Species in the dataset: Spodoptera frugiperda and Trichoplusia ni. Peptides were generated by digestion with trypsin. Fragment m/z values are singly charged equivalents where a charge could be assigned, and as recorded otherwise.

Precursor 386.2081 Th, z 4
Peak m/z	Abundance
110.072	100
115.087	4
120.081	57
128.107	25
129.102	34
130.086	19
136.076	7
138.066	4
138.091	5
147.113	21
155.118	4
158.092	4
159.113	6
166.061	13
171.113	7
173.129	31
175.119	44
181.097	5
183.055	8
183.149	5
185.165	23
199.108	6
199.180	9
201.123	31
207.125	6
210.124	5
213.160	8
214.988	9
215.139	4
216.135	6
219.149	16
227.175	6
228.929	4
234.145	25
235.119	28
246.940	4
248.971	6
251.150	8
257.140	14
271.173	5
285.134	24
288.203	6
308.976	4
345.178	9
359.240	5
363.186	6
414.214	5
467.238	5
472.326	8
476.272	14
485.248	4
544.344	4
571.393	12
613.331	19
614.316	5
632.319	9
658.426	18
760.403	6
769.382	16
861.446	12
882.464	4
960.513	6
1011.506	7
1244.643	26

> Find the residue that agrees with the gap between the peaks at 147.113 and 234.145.
It works out to 87.032, which fits serine (S) (residue mass 87.032).

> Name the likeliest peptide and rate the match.
VTPHFVTFHLESK (99%)

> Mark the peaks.
110.072 imm. H, 120.081 imm. F, 129.102 y1-H2O, 173.129 a2, 201.123 b2, 235.119 int. PH, 1244.643 y10, 234.145 y2, 285.134 int. HF, 147.113 y1, 613.331 y5, 130.086 y1-NH3, 257.140 int. HF-CO, 476.272 y4, 861.446 y7, 345.178 y3-H2O, 251.150 int. HL, 171.113 int. TP-CO, 216.135 y2-H2O, 199.108 int. TP, 363.186 y3, 960.513 y8, 760.403 y6, 207.125 int. PH-CO, 181.097 int. TP-H2O, 614.316 y10-NH3^2, 485.248 int. HFVT

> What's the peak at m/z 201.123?
The peak at m/z 201.123 is b2: the first 2 residues (VT), charge 1+.